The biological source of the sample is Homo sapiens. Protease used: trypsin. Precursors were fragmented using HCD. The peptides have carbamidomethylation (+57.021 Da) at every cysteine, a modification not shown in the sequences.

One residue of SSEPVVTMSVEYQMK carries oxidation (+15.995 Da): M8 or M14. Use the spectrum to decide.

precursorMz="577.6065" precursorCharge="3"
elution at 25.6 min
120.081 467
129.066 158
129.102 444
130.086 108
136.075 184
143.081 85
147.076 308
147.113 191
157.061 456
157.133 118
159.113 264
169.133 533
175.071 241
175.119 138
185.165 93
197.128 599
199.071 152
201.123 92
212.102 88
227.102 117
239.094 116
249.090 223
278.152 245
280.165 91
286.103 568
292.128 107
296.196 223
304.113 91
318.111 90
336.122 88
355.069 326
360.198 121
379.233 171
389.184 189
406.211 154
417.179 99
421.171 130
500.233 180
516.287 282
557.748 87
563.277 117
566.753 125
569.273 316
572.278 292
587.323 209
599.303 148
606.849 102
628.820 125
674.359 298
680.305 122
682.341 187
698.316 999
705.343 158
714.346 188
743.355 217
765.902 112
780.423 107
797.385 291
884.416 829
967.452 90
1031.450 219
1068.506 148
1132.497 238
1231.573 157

Site: M8. Peptide: SSEPVVTM[Oxidation]SVEYQMK. M8 fits y4 at 569.273, y5 at 698.316 and y7 at 884.416; the alternative, M14, fails to.

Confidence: high
Explained peaks: 129.102 (y1-H2O) | 130.086 (y1-NH3) | 136.075 (Imm-Y) | 147.076 (a2) | 147.113 (y1) | 157.061 (b2-H2O) | 169.133 (internal-PV-CO) | 175.071 (b2) | 197.128 (internal-PV) | 201.123 (internal-VT) | 227.102 (internal-EP) | 249.090 (internal-TM[Oxidation]) | 278.152 (y2) | 286.103 (b3-H2O) | 292.128 (internal-YQ) | 296.196 (internal-PVV) | 304.113 (b3) | 318.111 (internal-TM[Oxidation]S-H2O) | 336.122 (internal-TM[Oxidation]S) | 389.184 (y3-NH3) | 406.211 (y3) | 421.171 (internal-EYQ) | 500.233 (b5) | 557.748 (y9-H2O++) | 566.753 (y9++) | 569.273 (y4) | 599.303 (b6) | 680.305 (y5-H2O) | 682.341 (b7-H2O) | 698.316 (y5) | 705.343 (y12-H2O++) | 714.346 (y12++) | 797.385 (y6) | 884.416 (y7) | 967.452 (y8-CH4SO) | 1031.450 (y8) | 1068.506 (y9-CH4SO) | 1132.497 (y9) | 1231.573 (y10)